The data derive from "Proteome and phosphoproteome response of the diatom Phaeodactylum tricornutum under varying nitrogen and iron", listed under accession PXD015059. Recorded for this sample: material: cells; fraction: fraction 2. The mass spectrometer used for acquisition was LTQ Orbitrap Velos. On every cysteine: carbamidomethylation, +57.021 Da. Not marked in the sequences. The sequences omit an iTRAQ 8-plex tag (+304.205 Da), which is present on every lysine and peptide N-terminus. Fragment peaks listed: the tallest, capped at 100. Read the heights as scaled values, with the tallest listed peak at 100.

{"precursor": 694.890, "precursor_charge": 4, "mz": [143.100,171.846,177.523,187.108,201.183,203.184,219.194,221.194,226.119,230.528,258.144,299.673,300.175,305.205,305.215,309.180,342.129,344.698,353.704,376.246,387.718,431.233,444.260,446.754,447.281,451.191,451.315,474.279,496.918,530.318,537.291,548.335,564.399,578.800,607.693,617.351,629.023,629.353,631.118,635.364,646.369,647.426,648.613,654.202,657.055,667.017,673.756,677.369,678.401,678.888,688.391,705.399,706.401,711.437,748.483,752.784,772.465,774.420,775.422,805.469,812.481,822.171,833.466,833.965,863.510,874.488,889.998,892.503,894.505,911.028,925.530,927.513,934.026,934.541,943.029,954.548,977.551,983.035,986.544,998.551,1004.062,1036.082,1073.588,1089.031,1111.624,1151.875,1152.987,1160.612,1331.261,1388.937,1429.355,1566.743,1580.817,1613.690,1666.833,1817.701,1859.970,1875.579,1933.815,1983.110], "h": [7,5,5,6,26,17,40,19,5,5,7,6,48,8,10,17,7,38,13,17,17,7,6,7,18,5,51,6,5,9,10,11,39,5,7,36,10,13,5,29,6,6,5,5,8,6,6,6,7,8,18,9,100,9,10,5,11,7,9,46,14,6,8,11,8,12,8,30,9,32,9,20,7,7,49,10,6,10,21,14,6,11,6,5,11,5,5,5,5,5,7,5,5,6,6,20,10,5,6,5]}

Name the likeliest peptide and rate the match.
AATSAVSPDEKLADTM[Oxidation]LK
Match confidence: confident

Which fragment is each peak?
187.108 is VS internal; 258.144 is SAV internal; 305.215 is tag ion; 342.129 is PDE internal; 376.246 is b1; 447.281 is b2; 451.315 is y1; 530.318 is b3-H2O; 548.335 is b3; 564.399 is y2; 617.351 is b4-H2O; 629.023 is y11 3+; 629.353 is y11 3+ M+1; 635.364 is b4; 677.369 is DEK internal; 678.401 is a5; 678.888 is parent-CH4SO 4+; 688.391 is b5-H2O; 706.401 is b5; 711.437 is y3; 748.483 is y4-CH4SO; 772.465 is y8 2+; 774.420 is PDEK internal; 805.469 is b6; 812.481 is y4; 833.466 is b11 2+; 833.965 is b11 2+ M+1; 863.510 is y5-CH4SO; 874.488 is b7-H2O; 889.998 is b12 2+; 892.503 is b7; 894.505 is y10 2+; 911.028 is y11-CH4SO 2+; 925.530 is b13 2+; 927.513 is y5; 934.026 is y11-H2O 2+; 934.541 is y6-CH4SO; 943.029 is y11 2+; 954.548 is y12-CH4SO 2+; 977.551 is y12-H2O 2+; 983.035 is b14 2+; 986.544 is y12 2+; 998.551 is y6; 1036.082 is y13 2+; 1111.624 is y7

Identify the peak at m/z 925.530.
m/z 925.530 is b13 2+: the first 13 residues (AATSAVSPDEKLA), charge 2+.

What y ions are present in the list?
y1, y2, y3, y4, y5, y6, y7, y8, y10, y11, y12 and y13.

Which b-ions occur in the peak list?
b1, b2, b3, b4, b5, b6, b7, b11, b12, b13 and b14.